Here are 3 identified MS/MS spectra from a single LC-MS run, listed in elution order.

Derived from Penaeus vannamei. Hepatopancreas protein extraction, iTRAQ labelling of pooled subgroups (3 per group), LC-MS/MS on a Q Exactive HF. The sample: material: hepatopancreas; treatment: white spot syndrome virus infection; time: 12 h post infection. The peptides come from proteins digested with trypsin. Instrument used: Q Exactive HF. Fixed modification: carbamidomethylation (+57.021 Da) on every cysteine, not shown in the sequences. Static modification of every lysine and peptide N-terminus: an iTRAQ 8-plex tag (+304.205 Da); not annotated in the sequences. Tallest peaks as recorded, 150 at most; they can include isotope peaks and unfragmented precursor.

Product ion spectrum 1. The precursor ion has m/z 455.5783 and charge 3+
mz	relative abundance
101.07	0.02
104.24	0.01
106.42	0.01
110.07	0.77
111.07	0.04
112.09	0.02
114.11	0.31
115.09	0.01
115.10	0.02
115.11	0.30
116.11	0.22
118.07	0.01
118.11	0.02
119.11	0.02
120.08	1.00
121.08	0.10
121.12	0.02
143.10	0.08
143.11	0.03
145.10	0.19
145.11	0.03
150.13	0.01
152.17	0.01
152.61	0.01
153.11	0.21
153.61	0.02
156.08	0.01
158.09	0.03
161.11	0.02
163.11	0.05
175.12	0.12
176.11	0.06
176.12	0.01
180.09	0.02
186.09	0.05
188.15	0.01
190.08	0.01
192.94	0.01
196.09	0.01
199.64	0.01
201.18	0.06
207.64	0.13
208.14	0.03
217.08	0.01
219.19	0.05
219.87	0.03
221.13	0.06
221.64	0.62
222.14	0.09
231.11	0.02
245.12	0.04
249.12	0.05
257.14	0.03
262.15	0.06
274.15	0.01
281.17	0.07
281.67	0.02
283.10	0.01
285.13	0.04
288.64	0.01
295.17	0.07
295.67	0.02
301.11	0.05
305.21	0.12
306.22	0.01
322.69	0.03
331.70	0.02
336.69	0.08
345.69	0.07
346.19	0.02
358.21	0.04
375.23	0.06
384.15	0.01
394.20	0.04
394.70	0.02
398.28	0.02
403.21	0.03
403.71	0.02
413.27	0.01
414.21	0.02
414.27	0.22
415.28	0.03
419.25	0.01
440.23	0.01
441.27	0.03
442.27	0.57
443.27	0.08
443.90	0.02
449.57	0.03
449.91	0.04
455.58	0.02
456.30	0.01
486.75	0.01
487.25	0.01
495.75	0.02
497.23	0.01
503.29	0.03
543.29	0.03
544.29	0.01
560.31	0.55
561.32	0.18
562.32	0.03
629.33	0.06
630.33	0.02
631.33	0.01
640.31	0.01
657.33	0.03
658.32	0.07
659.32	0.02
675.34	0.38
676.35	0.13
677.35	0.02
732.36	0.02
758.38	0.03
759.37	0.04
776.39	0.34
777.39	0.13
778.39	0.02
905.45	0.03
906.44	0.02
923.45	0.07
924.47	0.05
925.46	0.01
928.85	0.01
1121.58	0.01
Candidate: HFTN[+0.9840]GQLSR (prob. 99%)
Elemental formula: C52[13C]7H93N18[15N]O18; Order not fixed by the main ion series: none
Marked peaks: 101.07 = imm. Q | 110.07 = imm. H | 111.07 = imm. H M+1 | 112.09 = imm. R-NH3 | 114.11 = reporter | 115.11 = reporter | 116.11 = reporter | 118.11 = reporter | 119.11 = reporter | 121.12 = reporter | 158.09 = y1-NH3 | 175.12 = y1 | 176.12 = y1 M+1 | 186.09 = int(GQ) | 217.08 = int(TN[+0.9840]) | 221.13 = int(FT-CO) | 221.64 = b1++ | 222.14 = b1++ M+1 | 231.11 = int(FT-H2O) | 245.12 = y2-NH3 | 249.12 = int(FT) | 262.15 = y2 | 295.17 = b2++ | 295.67 = b2++ M+1 | 301.11 = int(N[+0.9840]GQ) | 305.21 = cleaved tag | 306.22 = cleaved tag M+1 | 336.69 = b3-H2O++ | 345.69 = b3++ | 346.19 = b3++ M+1 | 358.21 = y3-NH3 | 375.23 = y3 | 394.20 = b4-H2O++ | 394.70 = b4-H2O++ M+1 | 403.21 = b4++ | 403.71 = b4++ M+1 | 414.27 = a1 | 415.28 = a1 M+1 | 442.27 = b1 | 443.27 = b1 M+1 | 449.57 = prec-H2O+++ | 449.91 = prec-NH3+++ | 455.58 = prec+++ | 486.75 = b6-H2O++ | 495.75 = b6++ | 503.29 = y4 | 543.29 = y5-NH3 | 544.29 = y5-NH3 M+1 | 560.31 = y5 | 561.32 = y5 M+1 | 562.32 = y5 M+2 | 657.33 = y6-H2O | 658.32 = y6-NH3 | 659.32 = y6-NH3 M+1 | 675.34 = y6 | 676.35 = y6 M+1 | 677.35 = y6 M+2 | 758.38 = y7-H2O | 759.37 = y7-NH3 | 776.39 = y7 | 777.39 = y7 M+1 | 778.39 = y7 M+2 | 905.45 = y8-H2O | 906.44 = y8-NH3 | 923.45 = y8

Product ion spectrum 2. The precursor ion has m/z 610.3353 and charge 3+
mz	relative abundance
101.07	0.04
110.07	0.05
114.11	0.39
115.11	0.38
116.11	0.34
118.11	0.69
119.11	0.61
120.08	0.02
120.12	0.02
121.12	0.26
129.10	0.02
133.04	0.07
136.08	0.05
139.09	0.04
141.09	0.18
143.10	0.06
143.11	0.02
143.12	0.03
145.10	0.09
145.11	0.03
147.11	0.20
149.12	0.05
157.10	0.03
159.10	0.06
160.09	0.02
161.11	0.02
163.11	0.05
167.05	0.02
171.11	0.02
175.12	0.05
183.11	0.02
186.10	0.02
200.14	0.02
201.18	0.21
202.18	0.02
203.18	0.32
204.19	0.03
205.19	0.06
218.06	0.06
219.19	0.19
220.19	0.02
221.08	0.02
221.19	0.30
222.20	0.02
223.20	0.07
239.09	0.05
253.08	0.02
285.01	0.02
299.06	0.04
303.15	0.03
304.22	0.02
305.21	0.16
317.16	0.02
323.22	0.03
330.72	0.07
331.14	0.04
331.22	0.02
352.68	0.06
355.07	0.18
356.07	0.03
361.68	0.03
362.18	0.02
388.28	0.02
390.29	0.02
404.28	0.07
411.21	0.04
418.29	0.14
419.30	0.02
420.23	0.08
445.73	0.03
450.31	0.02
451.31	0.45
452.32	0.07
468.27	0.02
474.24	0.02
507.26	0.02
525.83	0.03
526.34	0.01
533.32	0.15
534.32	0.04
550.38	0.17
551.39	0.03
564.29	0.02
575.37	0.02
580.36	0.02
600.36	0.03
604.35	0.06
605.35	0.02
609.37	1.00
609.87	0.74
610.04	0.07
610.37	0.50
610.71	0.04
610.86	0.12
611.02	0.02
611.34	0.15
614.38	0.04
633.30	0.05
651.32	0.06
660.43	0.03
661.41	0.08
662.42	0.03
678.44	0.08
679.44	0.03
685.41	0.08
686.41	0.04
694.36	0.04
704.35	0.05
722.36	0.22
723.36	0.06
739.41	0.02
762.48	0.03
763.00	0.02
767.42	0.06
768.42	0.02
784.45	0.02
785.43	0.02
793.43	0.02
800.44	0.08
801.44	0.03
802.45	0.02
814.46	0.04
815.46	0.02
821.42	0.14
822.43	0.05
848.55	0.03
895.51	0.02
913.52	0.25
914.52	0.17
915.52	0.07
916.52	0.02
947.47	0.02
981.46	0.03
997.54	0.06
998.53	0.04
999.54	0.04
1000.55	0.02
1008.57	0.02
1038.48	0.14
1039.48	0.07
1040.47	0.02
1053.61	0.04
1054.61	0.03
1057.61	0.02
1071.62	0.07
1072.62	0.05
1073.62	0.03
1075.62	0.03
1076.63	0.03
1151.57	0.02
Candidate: DSGSAVCGIQVK (prob. 99%)
Elemental formula: C63[13C]14H133N21[15N]2O25S; Peptide ends: one end was not made by the enzyme; Order not fixed by the main ion series: none
Marked peaks: 101.07 = imm. Q | 114.11 = reporter | 115.11 = reporter | 116.11 = reporter | 118.11 = reporter | 119.11 = reporter | 120.12 = reporter | 121.12 = reporter | 133.04 = imm. C(cam) | 331.14 = int(AVC) | 420.23 = b1 | 451.31 = y1 | 452.32 = y1 M+1 | 507.26 = b2 | 550.38 = y2 | 551.39 = y2 M+1 | 564.29 = b3 | 633.30 = b4-H2O | 651.32 = b4 | 660.43 = y3-H2O | 661.41 = y3-NH3 | 662.42 = y3-NH3 M+1 | 678.44 = y3 | 679.44 = y3 M+1 | 694.36 = a5 | 704.35 = b5-H2O | 722.36 = b5 | 723.36 = b5 M+1 | 793.43 = a6 | 821.42 = b6 | 822.43 = b6 M+1 | 848.55 = y5 | 981.46 = b7 | 1008.57 = y6 | 1038.48 = b8 | 1039.48 = b8 M+1 | 1040.47 = b8 M+2 | 1151.57 = b9

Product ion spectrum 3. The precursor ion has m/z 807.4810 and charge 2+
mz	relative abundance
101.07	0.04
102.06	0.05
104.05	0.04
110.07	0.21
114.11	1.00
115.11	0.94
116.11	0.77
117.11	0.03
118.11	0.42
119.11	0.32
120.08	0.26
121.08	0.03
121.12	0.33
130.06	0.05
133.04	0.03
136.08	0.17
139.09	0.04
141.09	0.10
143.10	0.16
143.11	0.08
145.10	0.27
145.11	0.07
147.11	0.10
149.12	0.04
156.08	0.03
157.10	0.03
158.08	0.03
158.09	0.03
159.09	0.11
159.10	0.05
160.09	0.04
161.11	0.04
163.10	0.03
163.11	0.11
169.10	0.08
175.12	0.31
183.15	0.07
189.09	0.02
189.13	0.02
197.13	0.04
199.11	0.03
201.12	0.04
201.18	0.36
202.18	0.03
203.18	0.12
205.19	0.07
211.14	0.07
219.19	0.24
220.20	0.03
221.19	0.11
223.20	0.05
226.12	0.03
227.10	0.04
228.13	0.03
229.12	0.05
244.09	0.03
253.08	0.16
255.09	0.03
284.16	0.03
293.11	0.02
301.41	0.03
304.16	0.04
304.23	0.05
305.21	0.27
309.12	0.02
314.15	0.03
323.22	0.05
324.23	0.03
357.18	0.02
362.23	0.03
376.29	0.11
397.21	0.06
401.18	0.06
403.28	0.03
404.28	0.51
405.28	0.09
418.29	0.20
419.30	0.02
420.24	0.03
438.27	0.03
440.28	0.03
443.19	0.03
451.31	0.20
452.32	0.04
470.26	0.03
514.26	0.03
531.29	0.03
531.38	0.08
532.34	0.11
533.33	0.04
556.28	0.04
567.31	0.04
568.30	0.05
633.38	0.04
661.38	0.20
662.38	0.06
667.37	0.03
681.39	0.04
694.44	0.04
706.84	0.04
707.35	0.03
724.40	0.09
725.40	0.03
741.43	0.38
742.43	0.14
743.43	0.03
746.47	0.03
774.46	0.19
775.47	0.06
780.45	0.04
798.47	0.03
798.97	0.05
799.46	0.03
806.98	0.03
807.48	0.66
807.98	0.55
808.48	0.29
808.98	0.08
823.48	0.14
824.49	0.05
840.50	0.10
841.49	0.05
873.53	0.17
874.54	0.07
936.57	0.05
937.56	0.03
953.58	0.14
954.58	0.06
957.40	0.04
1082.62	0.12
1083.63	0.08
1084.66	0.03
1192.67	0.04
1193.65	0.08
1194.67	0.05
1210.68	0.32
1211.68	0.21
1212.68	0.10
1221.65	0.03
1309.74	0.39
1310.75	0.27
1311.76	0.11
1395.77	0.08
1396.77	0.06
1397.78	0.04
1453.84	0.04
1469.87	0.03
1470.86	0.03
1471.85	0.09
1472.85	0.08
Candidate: VQELVPLLNER (prob. 99%)
Elemental formula: C65[13C]7H124N19[15N]O21; Peptide ends: one end was not made by the enzyme; Order not fixed by the main ion series: P6-L7, L8-N9
Marked peaks: 101.07 = imm. Q | 102.06 = imm. E | 114.11 = reporter | 115.11 = reporter | 116.11 = reporter | 117.11 = reporter | 118.11 = reporter | 119.11 = reporter | 121.12 = reporter | 158.09 = y1-NH3 | 175.12 = y1 | 304.16 = y2 | 324.23 = int(PLL) | 357.18 = int(LNE) | 376.29 = a1 | 401.18 = y3-NH3 | 404.28 = b1 | 405.28 = b1 M+1 | 438.27 = int(PLLN) | 470.26 = int(QELV) | 514.26 = y4-NH3 | 531.29 = y4 | 532.34 = b2 | 567.31 = int(PLLNE) | 633.38 = a3 | 661.38 = b3 | 662.38 = b3 M+1 | 724.40 = y6-NH3 | 725.40 = y6-NH3 M+1 | 741.43 = y6 | 742.43 = y6 M+1 | 743.43 = y6 M+2 | 746.47 = a4 | 774.46 = b4 | 775.47 = b4 M+1 | 798.47 = prec-H2O++ | 798.97 = prec-NH3++ | 807.48 = prec++ | 807.98 = prec++ M+1 | 808.48 = prec++ M+2 | 808.98 = prec++ M+3 | 823.48 = y7-NH3 | 824.49 = y7-NH3 M+1 | 840.50 = y7 | 873.53 = b5 | 874.54 = b5 M+1 | 936.57 = y8-NH3 | 953.58 = y8 | 954.58 = y8 M+1 | 1082.62 = y9 | 1083.63 = y9 M+1 | 1192.67 = y10-H2O | 1193.65 = y10-NH3 | 1210.68 = y10 | 1211.68 = y10 M+1 | 1212.68 = y10 M+2